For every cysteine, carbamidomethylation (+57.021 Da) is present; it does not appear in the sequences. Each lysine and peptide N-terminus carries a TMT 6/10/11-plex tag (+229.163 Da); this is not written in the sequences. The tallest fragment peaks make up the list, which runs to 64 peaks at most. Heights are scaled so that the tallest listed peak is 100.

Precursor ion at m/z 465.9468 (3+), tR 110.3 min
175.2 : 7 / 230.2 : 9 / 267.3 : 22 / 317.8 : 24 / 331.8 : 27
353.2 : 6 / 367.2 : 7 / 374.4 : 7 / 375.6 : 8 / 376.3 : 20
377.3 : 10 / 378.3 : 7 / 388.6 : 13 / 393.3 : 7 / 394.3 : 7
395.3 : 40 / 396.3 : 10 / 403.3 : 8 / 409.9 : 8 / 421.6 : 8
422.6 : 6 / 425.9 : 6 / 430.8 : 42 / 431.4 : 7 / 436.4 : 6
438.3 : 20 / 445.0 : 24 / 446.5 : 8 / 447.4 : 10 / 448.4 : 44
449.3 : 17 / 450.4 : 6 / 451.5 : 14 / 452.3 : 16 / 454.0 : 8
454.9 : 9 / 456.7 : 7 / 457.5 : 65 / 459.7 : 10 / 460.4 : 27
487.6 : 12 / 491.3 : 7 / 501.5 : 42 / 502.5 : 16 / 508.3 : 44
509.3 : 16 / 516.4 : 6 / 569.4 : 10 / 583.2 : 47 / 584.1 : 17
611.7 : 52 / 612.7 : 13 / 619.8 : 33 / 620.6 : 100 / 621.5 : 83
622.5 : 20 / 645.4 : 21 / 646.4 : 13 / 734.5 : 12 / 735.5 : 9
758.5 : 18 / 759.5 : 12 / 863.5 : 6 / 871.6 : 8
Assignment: FRELLLYGR (near certain)
Modifications: only the fixed ones | Chemical formula: C63[13C]4H107N16[15N]O15 | Calculated mass: 1394.8237 Da | Precursor error: -3.7 ppm | Backbone bonds with an ion: 7 of 8 | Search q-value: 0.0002 | Protein match: Protein transport protein Sec16A (SEC16A, O15027) | Taxon: Homo sapiens | Observed mass: 1394.819 Da
Ion assignments:
y1: 175.2
y3: 395.3
y4: 508.3
y6: 734.5
y7: 863.5
b2++: 267.3
b3++: 331.8
b4++: 388.6
b5++: 445.0
b6++: 501.5
b7++: 583.2
b8++: 611.7
y4-NH3: 491.3
b2-NH3: 516.4
b3-NH3: 645.4
y3 M+1: 396.3
y4 M+1: 509.3

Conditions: Organism: Homo sapiens. The sample was digested using trypsin. Instrument = Orbitrap Fusion Lumos; fragmentation = CID. Low-resolution MS/MS; allow 0.5 m/z on fragment masses.